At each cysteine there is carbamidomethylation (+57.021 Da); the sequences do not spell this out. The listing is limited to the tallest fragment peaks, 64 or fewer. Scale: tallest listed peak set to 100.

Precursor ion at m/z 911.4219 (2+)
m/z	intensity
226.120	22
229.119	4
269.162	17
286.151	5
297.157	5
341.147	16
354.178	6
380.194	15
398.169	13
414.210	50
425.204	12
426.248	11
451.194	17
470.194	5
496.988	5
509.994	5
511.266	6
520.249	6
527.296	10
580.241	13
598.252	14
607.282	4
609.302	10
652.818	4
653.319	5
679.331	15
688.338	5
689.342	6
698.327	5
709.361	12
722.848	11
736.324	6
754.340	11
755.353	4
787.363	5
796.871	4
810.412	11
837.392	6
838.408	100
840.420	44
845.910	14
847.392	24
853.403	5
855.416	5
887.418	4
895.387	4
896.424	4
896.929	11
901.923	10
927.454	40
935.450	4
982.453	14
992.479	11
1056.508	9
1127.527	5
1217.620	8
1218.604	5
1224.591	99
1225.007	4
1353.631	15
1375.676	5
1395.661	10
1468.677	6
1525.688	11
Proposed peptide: AGPAGDEPAESPSETPGPR
Estimated confidence: 99%
Molecular formula: C75H116N22O31
Calculated monoisotopic mass: 1820.8177 Da
Mass error: +6.3 ppm
Matched intensity: 47%
Bond coverage: 12 of 18
Source protein: Opioid growth factor receptor (OGFR, Q9NZT2)
Neutral mass: 1820.829 Da
Marked peaks: 426.248 (y4), 527.296 (y5), 840.420 (y8), 927.454 (y9), 1056.508 (y10), 1127.527 (y11), 1224.591 (y12), 1353.631 (y13), 1468.677 (y14), 1525.688 (y15), 847.392 (y17++), 226.120 (b3), 297.157 (b4), 354.178 (b5), 598.252 (b7), 895.387 (b10), 754.340 (y15-H2O++), 451.194 (b6-H2O), 580.241 (b7-H2O), 269.162 (a4), 341.147 (int. PAGD), 470.194 (int. PAGDE)

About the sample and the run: The sample under study is from Homo sapiens. How were the ions fragmented? By HCD.